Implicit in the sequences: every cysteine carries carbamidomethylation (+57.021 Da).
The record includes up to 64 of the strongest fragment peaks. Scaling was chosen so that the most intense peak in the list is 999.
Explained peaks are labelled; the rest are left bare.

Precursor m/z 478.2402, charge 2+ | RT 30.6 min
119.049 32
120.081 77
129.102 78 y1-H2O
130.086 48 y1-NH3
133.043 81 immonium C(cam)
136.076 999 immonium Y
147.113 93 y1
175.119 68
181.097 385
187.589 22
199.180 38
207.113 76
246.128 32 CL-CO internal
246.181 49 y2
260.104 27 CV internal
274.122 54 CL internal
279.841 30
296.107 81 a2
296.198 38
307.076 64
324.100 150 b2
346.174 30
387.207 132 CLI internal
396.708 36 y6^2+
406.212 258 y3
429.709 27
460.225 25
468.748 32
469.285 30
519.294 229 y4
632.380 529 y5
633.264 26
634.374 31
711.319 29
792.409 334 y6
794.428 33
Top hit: YCLICVK
ID confidence: confident, 99%
Modified residues: only the fixed ones | Chemical formula: C42H70N10O11S2 | Calculated mass: 954.4667 Da | Matched intensity: 75% | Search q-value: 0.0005 | Taxon: Homo sapiens | Precursor neutral mass: 954.466 Da | Order not fixed by the main ion series: none

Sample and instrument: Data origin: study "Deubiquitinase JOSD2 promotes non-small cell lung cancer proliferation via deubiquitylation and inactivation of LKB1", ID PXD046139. In terms of species, the sample is from Homo sapiens. Conditions of this sample: material: cell lysate affinity pull-down. Proteolysis: trypsin. The instrument in this experiment was Q Exactive Plus; ions were fragmented by HCD.